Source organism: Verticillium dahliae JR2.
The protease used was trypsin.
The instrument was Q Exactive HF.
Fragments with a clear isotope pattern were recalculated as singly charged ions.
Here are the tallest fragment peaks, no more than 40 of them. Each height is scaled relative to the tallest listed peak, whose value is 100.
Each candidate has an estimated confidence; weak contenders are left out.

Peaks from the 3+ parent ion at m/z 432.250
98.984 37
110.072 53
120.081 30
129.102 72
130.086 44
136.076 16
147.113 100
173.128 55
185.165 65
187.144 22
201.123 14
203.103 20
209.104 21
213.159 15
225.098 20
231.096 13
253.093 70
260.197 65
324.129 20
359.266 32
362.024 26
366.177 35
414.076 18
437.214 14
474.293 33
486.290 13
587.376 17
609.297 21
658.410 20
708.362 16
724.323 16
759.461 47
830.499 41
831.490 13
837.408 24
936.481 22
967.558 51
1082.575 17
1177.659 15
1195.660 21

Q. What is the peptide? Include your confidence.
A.
1. VLDHATALDVLK: 99%

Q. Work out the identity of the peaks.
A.
m/z 110.072: imm(H)
m/z 129.102: y1-H2O+
m/z 130.086: y1-NH3+
m/z 147.113: y1+
m/z 185.165: a2+
m/z 209.104: int(HA)
m/z 213.159: b2+
m/z 225.098: int(DH-CO)
m/z 253.093: int(DH)
m/z 260.197: y2+
m/z 324.129: int(DHA)
m/z 359.266: y3+
m/z 366.177: int(LDH)
m/z 437.214: int(LDHA)
m/z 474.293: y4+
m/z 587.376: y5+
m/z 658.410: y6+
m/z 708.362: b7+
m/z 759.461: y7+
m/z 830.499: y8+
m/z 936.481: b9+
m/z 967.558: y9+
m/z 1082.575: y10+
m/z 1177.659: y11-H2O+
m/z 1195.660: y11+

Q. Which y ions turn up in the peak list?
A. y1, y2, y3, y4, y5, y6, y7, y8, y9, y10 and y11.

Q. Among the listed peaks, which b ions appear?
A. b2, b7 and b9.

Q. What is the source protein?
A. Inosine-5'-monophosphate dehydrogenase (BJF96_g4353, A0A444S9X2), residues 12 to 23.

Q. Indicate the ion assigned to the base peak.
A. m/z 147.113 is due to y1+, that is, the last residue (K), charge 1+.